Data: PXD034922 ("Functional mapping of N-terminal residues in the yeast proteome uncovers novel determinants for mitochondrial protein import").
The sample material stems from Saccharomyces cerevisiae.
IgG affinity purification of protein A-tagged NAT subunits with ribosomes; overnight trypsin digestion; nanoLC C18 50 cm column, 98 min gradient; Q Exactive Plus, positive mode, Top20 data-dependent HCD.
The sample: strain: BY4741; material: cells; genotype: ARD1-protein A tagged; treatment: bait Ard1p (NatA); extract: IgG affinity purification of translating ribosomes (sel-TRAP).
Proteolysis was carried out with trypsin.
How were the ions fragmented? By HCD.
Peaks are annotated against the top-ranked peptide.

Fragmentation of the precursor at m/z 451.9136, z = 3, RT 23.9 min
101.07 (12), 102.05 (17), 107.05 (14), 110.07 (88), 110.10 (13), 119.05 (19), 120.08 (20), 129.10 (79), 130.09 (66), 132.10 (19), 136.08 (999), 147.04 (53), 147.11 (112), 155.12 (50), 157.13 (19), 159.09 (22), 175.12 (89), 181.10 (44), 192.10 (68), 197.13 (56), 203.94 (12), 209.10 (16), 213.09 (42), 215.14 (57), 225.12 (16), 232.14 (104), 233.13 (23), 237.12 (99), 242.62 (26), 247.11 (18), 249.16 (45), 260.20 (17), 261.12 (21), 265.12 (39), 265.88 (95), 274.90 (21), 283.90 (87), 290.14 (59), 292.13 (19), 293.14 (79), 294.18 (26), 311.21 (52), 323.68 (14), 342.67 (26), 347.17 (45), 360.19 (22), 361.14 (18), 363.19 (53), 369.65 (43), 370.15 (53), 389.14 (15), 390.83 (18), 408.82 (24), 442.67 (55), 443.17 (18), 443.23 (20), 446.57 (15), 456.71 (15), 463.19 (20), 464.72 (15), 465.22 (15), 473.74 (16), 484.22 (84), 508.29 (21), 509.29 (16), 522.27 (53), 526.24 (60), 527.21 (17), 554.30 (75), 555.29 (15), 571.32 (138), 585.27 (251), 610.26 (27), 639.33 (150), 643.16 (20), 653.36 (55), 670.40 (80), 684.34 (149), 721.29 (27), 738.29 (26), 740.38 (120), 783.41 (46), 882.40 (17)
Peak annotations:
- 175.12: y1 +R
- 232.14: y2 +G
- 347.17: y3 +D
- 484.22: y4 +H
- 242.62: y4(2+)
- 585.27: y5 +T
- 293.14: y5(2+)
- 684.34: y6 +V
- 342.67: y6(2+)
- 783.41: y7 +V
- 473.74: y8(2+) +Y
- 522.27: y9(2+) +P
- 155.12: b1 +[Delta:H(2)C(2)]-K
- 311.21: b3 +GV
- 571.32: b5 +PY
- 670.40: b6 +V
- 465.22: y8-17(2+)
- 294.18: b3-17
- 554.30: b5-17
- 653.36: b6-17
- 197.13: int. VP
- 233.13: int. PY-28
- 261.12: int. PY
- 360.19: int. VPY
- 110.07: imm H
- 136.08: imm Y
Candidates: {"[Delta:H(2)C(2)]-KGVPYVVTHDGR": "85%"}
Mods: an acetaldehyde adduct on the N-terminus
Error: -0.8 ppm
Explained intensity: 56%
Cleavages seen: 10 of 11
Protein match: Small ribosomal subunit protein eS4B (RPS4B, P0CX36)
Protein positions: 134-145
Species: Saccharomyces cerevisiae
Precursor neutral mass: 1352.719 Da
Order not fixed by the main ion series: G2-V3